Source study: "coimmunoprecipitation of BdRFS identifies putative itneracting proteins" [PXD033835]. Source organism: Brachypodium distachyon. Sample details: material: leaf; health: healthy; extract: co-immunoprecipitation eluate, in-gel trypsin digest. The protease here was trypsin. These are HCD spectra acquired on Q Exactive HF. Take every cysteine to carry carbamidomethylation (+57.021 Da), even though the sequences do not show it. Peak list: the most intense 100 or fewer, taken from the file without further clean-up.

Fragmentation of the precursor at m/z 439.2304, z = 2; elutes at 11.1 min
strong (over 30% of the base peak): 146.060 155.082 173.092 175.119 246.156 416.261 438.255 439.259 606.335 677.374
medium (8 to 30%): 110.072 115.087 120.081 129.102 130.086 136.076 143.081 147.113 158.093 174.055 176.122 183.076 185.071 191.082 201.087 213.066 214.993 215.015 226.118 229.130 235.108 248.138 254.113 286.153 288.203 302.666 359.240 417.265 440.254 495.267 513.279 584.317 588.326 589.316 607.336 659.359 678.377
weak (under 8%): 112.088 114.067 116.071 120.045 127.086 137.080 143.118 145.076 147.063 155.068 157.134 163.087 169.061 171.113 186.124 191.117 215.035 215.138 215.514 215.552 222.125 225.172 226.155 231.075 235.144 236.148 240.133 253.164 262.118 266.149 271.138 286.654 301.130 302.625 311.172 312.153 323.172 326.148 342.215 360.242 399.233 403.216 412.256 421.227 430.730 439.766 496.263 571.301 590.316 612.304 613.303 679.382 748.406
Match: EAAW(+3.99)GLAR (probable, 90%)
Molecular formula: C38H60N12O12; Calculated monoisotopic mass: 876.4454 Da; Backbone bonds with an ion: 7 of 7; Neutral mass: 876.446 Da; Residues the ladder does not order: none
Identified fragments: Imm-R-NH3 112.088, internal-AA-CO 115.087, internal-AA 143.081, internal-GL-CO 143.118, y1-NH3 158.093, internal-GL 171.113, a2 173.092, y1 175.119, y1 M+1 176.122, b2-H2O 183.076, b2 201.087, y2-NH3 229.130, y2 246.156, b3-H2O 254.113, internal-AW(+3.99) 262.118, y3-NH3 342.215, y3 359.240, y3 M+1 360.242, y4-NH3 399.233, y4 416.261, y4 M+1 417.265, y5 606.335, y5 M+1 607.336, y6 677.374, y6 M+1 678.377, y6 M+2 679.382, y7 748.406